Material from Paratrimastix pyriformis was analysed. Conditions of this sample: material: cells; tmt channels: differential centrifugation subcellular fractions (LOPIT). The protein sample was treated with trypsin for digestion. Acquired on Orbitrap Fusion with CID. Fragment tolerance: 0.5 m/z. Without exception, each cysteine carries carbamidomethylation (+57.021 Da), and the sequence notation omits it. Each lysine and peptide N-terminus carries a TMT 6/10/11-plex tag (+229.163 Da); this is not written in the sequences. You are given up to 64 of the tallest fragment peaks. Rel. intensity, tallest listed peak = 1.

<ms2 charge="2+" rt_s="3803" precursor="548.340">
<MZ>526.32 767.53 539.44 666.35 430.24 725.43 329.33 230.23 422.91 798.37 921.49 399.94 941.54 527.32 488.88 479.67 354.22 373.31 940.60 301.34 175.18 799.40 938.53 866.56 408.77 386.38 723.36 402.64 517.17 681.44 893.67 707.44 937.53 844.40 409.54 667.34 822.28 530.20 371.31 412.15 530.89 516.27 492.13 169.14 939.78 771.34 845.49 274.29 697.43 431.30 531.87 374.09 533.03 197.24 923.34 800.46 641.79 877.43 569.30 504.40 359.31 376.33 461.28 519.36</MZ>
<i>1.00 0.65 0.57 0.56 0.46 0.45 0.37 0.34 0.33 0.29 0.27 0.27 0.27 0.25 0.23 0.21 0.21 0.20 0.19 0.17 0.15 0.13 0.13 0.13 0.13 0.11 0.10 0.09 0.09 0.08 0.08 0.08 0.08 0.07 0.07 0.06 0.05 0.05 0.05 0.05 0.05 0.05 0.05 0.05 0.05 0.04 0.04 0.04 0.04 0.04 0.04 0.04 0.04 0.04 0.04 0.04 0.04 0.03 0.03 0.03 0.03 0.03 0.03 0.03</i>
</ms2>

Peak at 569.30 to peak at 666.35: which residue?
Delta = 97.05; match: proline (P) (residue mass 97.05).

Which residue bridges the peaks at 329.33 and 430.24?
The distance between the peaks is 100.91, which fits the residue mass of threonine (T), 101.05.

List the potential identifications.
VTPPTPVR 0.99

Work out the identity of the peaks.
175.18 y1, 274.29 y2, 371.31 y3, 569.30 y5, 666.35 y6, 767.53 y7, 329.33 b1, 430.24 b2, 527.32 b3, 725.43 b5, 921.49 b7, 354.22 y3-NH3, 707.44 b5-H2O, 301.34 a1, 697.43 a5, 539.44 p-H2O²⁺, 431.30 b2+i, 667.34 y6+i

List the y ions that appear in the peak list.
y1, y2, y3, y5, y6 and y7.

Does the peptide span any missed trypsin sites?
No, none.

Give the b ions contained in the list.
b1, b2, b3, b5 and b7.

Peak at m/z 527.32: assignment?
m/z 527.32, ion b3, the first 3 residues (VTP), charge 1+.